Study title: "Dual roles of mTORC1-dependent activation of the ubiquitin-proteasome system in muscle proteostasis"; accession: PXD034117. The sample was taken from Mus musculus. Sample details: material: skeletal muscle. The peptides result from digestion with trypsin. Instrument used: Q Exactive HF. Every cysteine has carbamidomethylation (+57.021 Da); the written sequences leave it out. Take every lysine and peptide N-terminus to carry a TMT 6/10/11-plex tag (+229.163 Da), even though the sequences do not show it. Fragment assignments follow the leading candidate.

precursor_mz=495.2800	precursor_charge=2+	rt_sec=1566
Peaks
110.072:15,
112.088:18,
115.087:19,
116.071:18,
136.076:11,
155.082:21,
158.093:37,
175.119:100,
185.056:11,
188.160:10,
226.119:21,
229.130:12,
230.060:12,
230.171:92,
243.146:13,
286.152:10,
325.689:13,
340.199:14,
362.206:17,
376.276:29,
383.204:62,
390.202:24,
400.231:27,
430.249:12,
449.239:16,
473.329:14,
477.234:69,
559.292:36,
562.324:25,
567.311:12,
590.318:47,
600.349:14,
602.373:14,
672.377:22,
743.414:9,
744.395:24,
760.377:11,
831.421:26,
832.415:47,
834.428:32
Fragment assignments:
* 112.09 = immonium R-NH3
* 155.08 = internal PG
* 158.09 = y(1)-NH3
* 175.12 = y(1)
* 226.12 = internal PGA
* 229.13 = y(2)-NH3
* 230.17 = whole tag
* 286.15 = y(3)-NH3
* 362.21 = a(1)
* 383.20 = y(4)-NH3
* 390.20 = b(1)
* 400.23 = y(4)
* 449.24 = a(2)
* 477.23 = b(2)
* 562.32 = a(3)
* 590.32 = b(3)
* 600.35 = y(6)
* 744.40 = b(5)
Peptide call: CSLPGAR [high]
Modifications: only the fixed ones; Theoretical neutral mass: 988.5327 Da; Share of listed intensity explained: 61%; Bonds covered: 5 of 6; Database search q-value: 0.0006; Species: Mus musculus; Neutral mass: 988.545 Da; Order not fixed by the main ion series: P4-G5